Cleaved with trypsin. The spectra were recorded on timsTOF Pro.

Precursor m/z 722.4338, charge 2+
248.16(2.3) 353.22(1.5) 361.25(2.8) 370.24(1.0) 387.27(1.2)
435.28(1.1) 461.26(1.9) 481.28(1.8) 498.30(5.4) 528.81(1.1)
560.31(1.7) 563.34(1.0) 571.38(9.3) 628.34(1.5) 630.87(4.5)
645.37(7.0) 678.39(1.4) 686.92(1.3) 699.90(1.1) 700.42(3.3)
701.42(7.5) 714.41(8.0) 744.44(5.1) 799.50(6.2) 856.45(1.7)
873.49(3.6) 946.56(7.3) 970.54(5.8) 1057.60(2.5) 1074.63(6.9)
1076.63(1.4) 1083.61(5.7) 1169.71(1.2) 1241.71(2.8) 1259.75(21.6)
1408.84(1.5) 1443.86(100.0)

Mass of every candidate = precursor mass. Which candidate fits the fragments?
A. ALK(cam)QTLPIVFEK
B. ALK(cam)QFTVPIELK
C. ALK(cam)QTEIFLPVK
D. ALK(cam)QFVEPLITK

D
Matched b and y ions per candidate: 6 for A, 8 for B, 6 for C and 16 for D.

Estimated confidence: fairly confident
Assigned peaks:
* 248.16 = y2
* 353.22 = b3-NH3
* 361.25 = y3
* 370.24 = b3
* 481.28 = b4-NH3
* 498.30 = b4
* 528.81 = y9-H2O^2
* 571.38 = y5
* 628.34 = b5-NH3
* 645.37 = b5
* 678.39 = y11-NH3^2
* 686.92 = y11^2
* 700.42 = y6
* 744.44 = b6
* 799.50 = y7
* 856.45 = b7-NH3
* 873.49 = b7
* 946.56 = y8
* 970.54 = b8
* 1057.60 = y9-NH3
* 1074.63 = y9
* 1083.61 = b9
* 1241.71 = y10-H2O
* 1259.75 = y10
* 1443.86 = parent